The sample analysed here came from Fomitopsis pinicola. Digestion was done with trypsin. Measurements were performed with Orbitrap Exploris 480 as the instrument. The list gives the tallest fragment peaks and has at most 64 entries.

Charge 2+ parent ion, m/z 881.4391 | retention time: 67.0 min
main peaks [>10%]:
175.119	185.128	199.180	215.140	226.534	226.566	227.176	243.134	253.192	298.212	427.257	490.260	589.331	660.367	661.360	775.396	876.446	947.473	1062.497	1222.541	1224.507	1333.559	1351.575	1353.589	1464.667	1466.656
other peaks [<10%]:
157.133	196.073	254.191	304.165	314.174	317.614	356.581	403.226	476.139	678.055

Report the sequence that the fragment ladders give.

Converting the precursor at m/z 881.4391 (2+) to neutral mass gives 1760.864 Da.

y series (read from the C-terminus; start 19.018, water plus a proton):
y1 175.119: +156.101 = R
y2 304.165: +129.046 = E
y3 403.226: +99.061 = V
y4 490.260: +87.034 = S
y5 589.331: +99.071 = V
y6 660.367: +71.036 = A
y7 775.396: +115.029 = D
y8 876.446: +101.050 = T
y9 947.473: +71.027 = A
y10 1062.497: +115.024 = D
y11 1222.541: +160.044 = C(+57.02)
y12 1351.575: +129.034 = E
y13 1464.667: +113.092 = L/I
Mass difference, last y ion to MH+: 297.20 = a gap, left open

b series, N-terminal residue first, counted from a proton (1.007):
b2 185.128: +184.121 = a gap that could be A + L/I
b3 298.212: +113.084 = L/I

Combined: (184.121 Da)LLEC(+57.02)DATDAVSVER. These steps give only the mass of each gap. L stands for leucine or isoleucine, which have the same mass.

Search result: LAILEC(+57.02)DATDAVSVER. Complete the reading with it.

184.121: LA, 184.121 by calculation
Peptide mass: 1760.861 Da (calculated).

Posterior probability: 0.99
Matched peaks: 175.119 (y(1)); 304.165 (y(2)); 403.226 (y(3)); 490.260 (y(4)); 589.331 (y(5)); 660.367 (y(6)); 775.396 (y(7)); 876.446 (y(8)); 947.473 (y(9)); 1062.497 (y(10)); 1222.541 (y(11)); 1351.575 (y(12)); 1464.667 (y(13)); 185.128 (b(2)); 298.212 (b(3)); 1333.559 (y(12)-H2O); 157.133 (a(2)); 199.180 (internal-IL-CO); 215.140 (internal-LE-CO); 227.176 (internal-IL); 243.134 (internal-LE); 427.257 (internal-AILE)